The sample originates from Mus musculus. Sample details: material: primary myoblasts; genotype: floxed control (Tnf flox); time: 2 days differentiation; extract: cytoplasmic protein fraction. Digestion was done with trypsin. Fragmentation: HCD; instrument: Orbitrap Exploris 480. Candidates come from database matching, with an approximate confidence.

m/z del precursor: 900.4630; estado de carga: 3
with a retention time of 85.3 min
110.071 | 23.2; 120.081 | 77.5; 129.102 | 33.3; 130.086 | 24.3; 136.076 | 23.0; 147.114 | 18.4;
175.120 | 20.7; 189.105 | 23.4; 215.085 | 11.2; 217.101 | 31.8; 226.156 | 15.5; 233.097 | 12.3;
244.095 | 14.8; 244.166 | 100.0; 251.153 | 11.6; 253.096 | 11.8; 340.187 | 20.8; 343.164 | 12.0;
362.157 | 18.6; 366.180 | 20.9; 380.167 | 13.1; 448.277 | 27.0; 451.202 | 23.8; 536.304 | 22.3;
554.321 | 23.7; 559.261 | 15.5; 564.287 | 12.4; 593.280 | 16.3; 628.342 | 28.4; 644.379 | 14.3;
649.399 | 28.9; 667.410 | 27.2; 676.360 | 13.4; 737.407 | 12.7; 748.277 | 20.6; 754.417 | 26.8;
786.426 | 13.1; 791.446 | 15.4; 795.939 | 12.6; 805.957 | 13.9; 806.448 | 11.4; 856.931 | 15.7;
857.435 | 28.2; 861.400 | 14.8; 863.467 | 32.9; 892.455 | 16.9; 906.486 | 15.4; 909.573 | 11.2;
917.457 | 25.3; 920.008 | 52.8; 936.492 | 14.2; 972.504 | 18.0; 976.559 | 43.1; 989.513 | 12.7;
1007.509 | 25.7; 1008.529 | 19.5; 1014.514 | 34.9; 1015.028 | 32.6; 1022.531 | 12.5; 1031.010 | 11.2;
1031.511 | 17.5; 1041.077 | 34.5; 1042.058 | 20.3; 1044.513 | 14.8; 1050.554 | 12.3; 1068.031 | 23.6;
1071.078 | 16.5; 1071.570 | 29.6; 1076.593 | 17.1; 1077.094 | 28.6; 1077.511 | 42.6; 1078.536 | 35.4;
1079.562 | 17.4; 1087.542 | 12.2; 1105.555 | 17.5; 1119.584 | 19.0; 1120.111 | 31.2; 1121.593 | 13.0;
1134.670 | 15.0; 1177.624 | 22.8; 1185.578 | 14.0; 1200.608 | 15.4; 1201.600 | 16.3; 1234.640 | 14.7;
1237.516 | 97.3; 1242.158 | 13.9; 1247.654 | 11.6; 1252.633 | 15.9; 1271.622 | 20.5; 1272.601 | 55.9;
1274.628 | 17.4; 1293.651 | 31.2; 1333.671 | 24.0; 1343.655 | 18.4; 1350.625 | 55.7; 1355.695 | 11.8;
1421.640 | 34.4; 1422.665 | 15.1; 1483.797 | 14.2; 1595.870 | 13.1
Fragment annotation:
y1+ +K: 147.114
y2+ +P: 244.166
y14++: 805.957
y15++ +D: 863.467
y16++ +L: 920.008
y17++ +I: 976.559
y18++ +E: 1041.077
y19++ +A: 1076.593
y20++ +S: 1120.111
y21++ +D: 1177.624
y22++ +E: 1242.158
y23++ +C: 1293.651
b2+ +IC: 217.101
b7+: 748.277
y1-H2O+: 129.102
y1-NH3+: 130.086
y2-H2O+: 226.156
a2+: 189.105
y19++ M+1: 1077.094
Top candidate: ICEDSAEILDSDVLDRPLNIMIPK
Probability: 99%
Close rivals: none
Mods: none; Molecular formula: C116H195N29O40S2; Calculated monoisotopic mass: 2698.3558 Da; Precursor mass error: +4.2 ppm; Explained intensity: 26%; Bond coverage: 12 of 23; From protein: Transportin-1 (Tnpo1, Q8BFY9); Residues: 163-186; Stretches of unproven order: S11-I22